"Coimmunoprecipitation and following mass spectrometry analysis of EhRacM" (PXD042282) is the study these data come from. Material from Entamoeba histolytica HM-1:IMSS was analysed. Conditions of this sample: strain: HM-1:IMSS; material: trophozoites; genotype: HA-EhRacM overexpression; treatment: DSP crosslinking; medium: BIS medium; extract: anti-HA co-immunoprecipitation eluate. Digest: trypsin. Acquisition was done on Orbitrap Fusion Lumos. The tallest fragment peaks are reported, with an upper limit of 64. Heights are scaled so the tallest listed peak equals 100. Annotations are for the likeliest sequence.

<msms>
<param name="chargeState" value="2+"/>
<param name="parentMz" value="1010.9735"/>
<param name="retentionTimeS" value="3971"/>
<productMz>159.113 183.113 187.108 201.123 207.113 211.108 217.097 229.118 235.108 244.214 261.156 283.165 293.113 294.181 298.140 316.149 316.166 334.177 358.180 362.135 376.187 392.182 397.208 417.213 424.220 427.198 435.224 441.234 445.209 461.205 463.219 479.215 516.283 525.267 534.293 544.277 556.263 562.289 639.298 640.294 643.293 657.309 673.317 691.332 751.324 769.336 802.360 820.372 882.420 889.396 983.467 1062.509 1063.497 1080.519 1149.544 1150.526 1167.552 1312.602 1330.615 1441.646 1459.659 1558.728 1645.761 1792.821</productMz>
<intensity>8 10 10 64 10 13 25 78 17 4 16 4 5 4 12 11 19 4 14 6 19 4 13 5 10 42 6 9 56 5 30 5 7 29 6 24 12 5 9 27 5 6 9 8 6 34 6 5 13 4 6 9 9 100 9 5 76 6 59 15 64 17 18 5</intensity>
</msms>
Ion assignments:
ion	m/z
y2	261.156
y3	424.220
y4	525.267
y5	640.294
y6	769.336
y7	882.420
y8	983.467
y9	1080.519
y10	1167.552
y11	1330.615
y12	1459.659
y13	1558.728
y14	1645.761
y15	1792.821
b2	229.118
b3	376.187
b4	463.219
b5	562.289
b6	691.332
y6-H2O	751.324
y9-H2O	1062.509
y9-NH3	1063.497
y10-H2O	1149.544
y10-NH3	1150.526
y11-H2O	1312.602
y12-H2O	1441.646
b2-H2O	211.108
b3-H2O	358.180
b4-H2O	445.209
b5-H2O	544.277
b6-H2O	673.317
a2	201.123
a4	435.224
a5	534.293
SV-CO internal	159.113
SV internal	187.108
FS-CO internal	207.113
FS-H2O internal	217.097
FS internal	235.108
EY internal	293.113
SVE-H2O internal	298.140
SVE internal	316.149
VFS-H2O internal	316.166
VFS internal	334.177
VEY internal	392.182
PTIE internal	441.234
SVEY internal	479.215
PTIED internal	556.263
PTIEDT internal	657.309
First choice: EVFSVEYSPTIEDTYNK
Confidence: 99%
Chemical formula: C91H133N19O33 | Calculated monoisotopic mass: 2019.9313 Da | Mass error: +0.6 ppm | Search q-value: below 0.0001 | Protein match: small monomeric GTPase (EHI_198330, C4MA96) | Residues: 27-43 | Precursor neutral mass: 2019.932 Da